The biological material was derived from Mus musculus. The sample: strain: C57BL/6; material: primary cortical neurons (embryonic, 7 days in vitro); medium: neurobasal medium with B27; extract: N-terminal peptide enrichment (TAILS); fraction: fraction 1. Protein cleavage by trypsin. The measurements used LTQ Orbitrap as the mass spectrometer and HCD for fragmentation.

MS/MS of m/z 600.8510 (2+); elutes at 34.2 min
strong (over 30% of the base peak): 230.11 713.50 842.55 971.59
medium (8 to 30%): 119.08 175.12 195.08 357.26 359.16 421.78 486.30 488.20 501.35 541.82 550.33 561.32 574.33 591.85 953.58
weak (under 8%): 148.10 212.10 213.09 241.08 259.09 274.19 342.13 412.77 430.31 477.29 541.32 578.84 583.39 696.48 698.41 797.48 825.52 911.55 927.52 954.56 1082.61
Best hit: TQEEIVAK[Dimethyl]VR - very likely
Modified residues: dimethylation on K8
Intensity explained: 83%
Cleavages seen: 8 of 9
Protein: Protein disulfide-isomerase A4 (Pdia4, P08003)
Residues whose order the peaks leave open: I5-V6
Fragment annotation: 175.12 -> y1, 212.10 -> b2-H2O, 213.09 -> b2-NH3, 230.11 -> b2, 241.08 -> int(EE-H2O), 259.09 -> int(EE), 274.19 -> y2, 342.13 -> b3-NH3, 357.26 -> y6 2+, 359.16 -> b3, 412.77 -> y7-H2O 2+, 421.78 -> y7 2+, 430.31 -> y3, 477.29 -> y8-H2O 2+, 486.30 -> y8 2+, 488.20 -> b4, 501.35 -> y4, 541.32 -> y9-H2O 2+, 541.82 -> y9-NH3 2+, 550.33 -> y9 2+, 583.39 -> y5-NH3, 591.85 -> p-H2O 2+, 696.48 -> y6-NH3, 713.50 -> y6, 825.52 -> y7-NH3, 842.55 -> y7, 927.52 -> b8, 953.58 -> y8-H2O, 954.56 -> y8-NH3, 971.59 -> y8, 1082.61 -> y9-NH3